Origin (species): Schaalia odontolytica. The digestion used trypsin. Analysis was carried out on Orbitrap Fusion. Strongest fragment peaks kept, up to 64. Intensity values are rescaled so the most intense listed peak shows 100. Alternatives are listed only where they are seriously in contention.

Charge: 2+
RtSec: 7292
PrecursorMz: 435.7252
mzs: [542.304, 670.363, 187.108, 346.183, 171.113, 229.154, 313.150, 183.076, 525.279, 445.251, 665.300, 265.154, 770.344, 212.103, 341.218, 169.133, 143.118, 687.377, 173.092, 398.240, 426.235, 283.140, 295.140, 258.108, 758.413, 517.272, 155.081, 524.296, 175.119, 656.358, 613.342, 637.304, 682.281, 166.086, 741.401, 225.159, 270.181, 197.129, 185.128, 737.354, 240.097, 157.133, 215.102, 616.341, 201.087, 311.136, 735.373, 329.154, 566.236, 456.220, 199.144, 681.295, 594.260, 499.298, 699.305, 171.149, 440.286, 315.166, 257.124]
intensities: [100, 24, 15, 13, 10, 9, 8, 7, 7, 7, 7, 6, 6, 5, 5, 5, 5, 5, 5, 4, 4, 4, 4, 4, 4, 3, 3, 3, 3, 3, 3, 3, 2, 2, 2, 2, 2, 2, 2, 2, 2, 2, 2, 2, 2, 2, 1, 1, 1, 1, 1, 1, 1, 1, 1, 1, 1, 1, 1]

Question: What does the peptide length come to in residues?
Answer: 9 amino acid residues.

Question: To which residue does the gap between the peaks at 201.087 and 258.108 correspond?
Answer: For a gap of 57.021, the match is glycine (G), with residue mass 57.021.

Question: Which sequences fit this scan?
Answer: {"EAGAPVGNR": "near certain, 99%"}

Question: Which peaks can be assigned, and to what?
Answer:
- y1, 175.119
- y3, 346.183
- y4, 445.251
- y5, 542.304
- y6, 613.342
- y7, 670.363
- y8, 741.401
- b2, 201.087
- b3, 258.108
- y3-NH3, 329.154
- y5-NH3, 525.279
- b2-H2O, 183.076
- b3-H2O, 240.097
- b4-H2O, 311.136
- a2, 173.092
- int(PV-CO), 169.133
- int(PV), 197.129

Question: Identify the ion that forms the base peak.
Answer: Ion y5 is the peak at m/z 542.304: the last 5 residues (PVGNR), charge 1+.

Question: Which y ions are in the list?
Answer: y1, y3, y4, y5, y6, y7 and y8.

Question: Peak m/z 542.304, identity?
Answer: m/z 542.304: y5, the last 5 residues (PVGNR), charge 1+.

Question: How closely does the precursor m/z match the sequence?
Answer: Error in ppm: +0.4 (calculated m/z 435.7250).